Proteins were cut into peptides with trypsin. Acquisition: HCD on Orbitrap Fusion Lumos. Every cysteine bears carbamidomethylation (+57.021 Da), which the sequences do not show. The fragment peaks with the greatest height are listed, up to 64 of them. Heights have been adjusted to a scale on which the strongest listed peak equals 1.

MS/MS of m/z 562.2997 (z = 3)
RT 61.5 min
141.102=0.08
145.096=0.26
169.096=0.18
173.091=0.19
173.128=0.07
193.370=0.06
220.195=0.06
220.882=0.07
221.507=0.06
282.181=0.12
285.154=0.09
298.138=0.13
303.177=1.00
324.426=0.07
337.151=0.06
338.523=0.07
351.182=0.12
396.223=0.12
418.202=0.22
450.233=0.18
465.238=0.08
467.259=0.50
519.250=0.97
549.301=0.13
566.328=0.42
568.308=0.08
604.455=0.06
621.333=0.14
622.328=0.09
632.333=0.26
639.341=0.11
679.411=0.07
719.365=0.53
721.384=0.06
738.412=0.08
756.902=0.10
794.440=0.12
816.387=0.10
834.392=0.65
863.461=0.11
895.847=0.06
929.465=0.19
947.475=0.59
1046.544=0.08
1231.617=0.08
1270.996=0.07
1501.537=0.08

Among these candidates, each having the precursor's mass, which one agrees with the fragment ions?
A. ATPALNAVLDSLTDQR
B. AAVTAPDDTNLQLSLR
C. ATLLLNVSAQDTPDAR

The answer is A. Matched b and y ions per candidate: 14 for A, 0 for B and 2 for C.

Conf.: very high, 99%
Marked peaks:
* 303.177 = y(2)
* 519.250 = y(4)
* 834.392 = y(7)
* 947.475 = y(8)
* 719.365 = y(6)
* 467.259 = internal-PALNA
* 566.328 = internal-PALNAV
* 145.096 = a(2)
* 632.333 = y(5)
* 418.202 = y(3)
* 929.465 = y(8)-H2O
* 173.091 = b(2)
* 169.096 = internal-PA
* 621.333 = b(7)-H2O
* 351.182 = y(6)-H2O^2+
* 396.223 = internal-PALN
* 282.181 = internal-PAL
* 639.341 = b(7)
* 756.902 = y(14)^2+
* 816.387 = y(7)-H2O
* 285.154 = internal-NAV
* 141.102 = internal-PA-CO
* 1046.544 = y(9)
* 465.238 = y(8)-H2O^2+
* 1231.617 = y(11)
* 738.412 = b(8)
* 568.308 = b(6)
* 721.384 = b(8)-NH3